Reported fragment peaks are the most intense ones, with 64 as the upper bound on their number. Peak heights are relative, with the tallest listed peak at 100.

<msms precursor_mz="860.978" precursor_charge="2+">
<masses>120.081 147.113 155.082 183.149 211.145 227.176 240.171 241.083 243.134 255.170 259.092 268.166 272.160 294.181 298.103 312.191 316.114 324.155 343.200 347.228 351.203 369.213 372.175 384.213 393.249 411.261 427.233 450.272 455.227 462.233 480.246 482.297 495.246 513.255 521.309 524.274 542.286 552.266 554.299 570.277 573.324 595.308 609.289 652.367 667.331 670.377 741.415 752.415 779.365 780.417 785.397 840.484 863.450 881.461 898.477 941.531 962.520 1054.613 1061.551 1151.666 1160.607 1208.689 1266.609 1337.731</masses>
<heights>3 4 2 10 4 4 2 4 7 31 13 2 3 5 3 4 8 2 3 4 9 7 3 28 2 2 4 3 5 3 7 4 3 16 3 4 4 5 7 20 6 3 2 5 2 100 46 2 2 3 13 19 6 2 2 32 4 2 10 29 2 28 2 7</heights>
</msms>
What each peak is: 147.11 y1, 347.23 y3, 573.32 y5, 670.38 y6, 741.42 y7, 840.48 y8, 941.53 y9, 1054.61 y10, 1151.67 y11, 1208.69 y12, 1337.73 y13, 255.17 b2, 384.21 b3, 513.26 b4, 570.28 b5, 667.33 b6, 780.42 b7, 881.46 b8, 652.37 y6-H2O, 495.25 b4-H2O, 552.27 b5-H2O, 863.45 b8-H2O, 962.52 b9-H2O, 227.18 a2, 752.42 a7, 155.08 internal-GP, 183.15 internal-PI-CO, 211.15 internal-PI, 241.08 internal-EE-H2O, 243.13 internal-IE, 259.09 internal-EE, 268.17 internal-GPI, 272.16 internal-TVA, 294.18 internal-PIT-H2O, 298.10 internal-EEG-H2O, 312.19 internal-PIT, 316.11 internal-EEG, 324.16 internal-PPE, 369.21 internal-GPIT, 372.18 internal-IEE, 411.26 internal-PITV, 482.30 internal-PITVA, 524.27 internal-PPETV
Best candidate: (fo)-IIEEGPITVAPPETVK 85%
Calculated monoisotopic mass: 1719.9295 Da | Bonds covered: 12 of 15 | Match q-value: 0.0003 | Observed mass: 1719.941 Da | Residues the ladder does not order: I1-I2, P12-E13, T14-V15

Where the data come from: Taxonomy: Arabidopsis thaliana. Experimental condition: strain: Col-0; material: root; treatment: biotin 150 µM, 1 h; extract: streptavidin pull-down of biotinylated proteins. The digest was prepared with trypsin. For these measurements the instrument was Q Exactive HF. Fragments with a clear isotope pattern were recalculated as singly charged ions.